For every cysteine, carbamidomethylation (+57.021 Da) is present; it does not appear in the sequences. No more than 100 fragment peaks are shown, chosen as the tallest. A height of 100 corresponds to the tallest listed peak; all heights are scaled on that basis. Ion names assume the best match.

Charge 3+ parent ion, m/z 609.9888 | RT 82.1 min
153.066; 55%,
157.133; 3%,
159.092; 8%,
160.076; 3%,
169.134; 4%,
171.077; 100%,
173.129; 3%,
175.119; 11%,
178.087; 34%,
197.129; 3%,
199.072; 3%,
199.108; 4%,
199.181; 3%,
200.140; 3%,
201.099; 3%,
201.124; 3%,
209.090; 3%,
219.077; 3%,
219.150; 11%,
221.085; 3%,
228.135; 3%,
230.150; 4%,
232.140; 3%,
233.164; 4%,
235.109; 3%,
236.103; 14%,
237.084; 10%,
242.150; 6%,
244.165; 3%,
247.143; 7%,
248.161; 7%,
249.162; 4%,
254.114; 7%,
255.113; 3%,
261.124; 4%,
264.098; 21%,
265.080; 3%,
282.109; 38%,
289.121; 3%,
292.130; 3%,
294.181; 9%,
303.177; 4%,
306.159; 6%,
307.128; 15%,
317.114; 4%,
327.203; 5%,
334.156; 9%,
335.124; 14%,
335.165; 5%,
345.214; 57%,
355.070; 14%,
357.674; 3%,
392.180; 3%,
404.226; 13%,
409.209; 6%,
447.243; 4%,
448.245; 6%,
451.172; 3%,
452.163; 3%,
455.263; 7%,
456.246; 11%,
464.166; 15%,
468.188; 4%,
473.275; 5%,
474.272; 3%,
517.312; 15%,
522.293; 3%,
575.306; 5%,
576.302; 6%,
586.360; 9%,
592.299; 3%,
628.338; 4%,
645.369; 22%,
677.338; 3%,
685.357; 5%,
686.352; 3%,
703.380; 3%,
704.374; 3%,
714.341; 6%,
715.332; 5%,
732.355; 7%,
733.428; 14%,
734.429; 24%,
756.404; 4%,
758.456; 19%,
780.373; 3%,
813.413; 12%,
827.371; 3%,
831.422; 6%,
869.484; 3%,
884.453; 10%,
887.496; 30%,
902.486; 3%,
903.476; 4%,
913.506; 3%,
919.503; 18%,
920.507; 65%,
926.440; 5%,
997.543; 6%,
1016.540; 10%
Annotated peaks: 294.181 -> y2 +FK | 409.209 -> y3 +D | 522.293 -> y4 +I | 685.357 -> y5 +Y | 813.413 -> y7 +GA | 884.453 -> y8 +A | 997.543 -> y9 +I | 230.150 -> b2 +TK | 732.355 -> b7 | 831.422 -> b8 +V | 392.180 -> y3-NH3 | 714.341 -> b7-H2O | 715.332 -> b7-NH3 | 357.674 -> b7-H2O^2+
Matches: {"TKETGNTVIAGAYIDFK": "highly likely, 90%"}
Calculated mass: 1826.9414 Da | Precursor error: +1.7 ppm | Explained intensity: 8% | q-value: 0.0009 | From protein: Peroxisomal multifunctional enzyme type 2 (101745499, A0A8R2AN00) | Position in protein: 573-589 | Observed mass: 1826.945 Da | Residues the ladder does not order: T1-K2, E3-T7, G11-A12, F16-K17

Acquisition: In terms of species, the sample is from Bombyx mori. The digestion used trypsin. Instrument: Orbitrap Exploris 480 (fragmentation by HCD).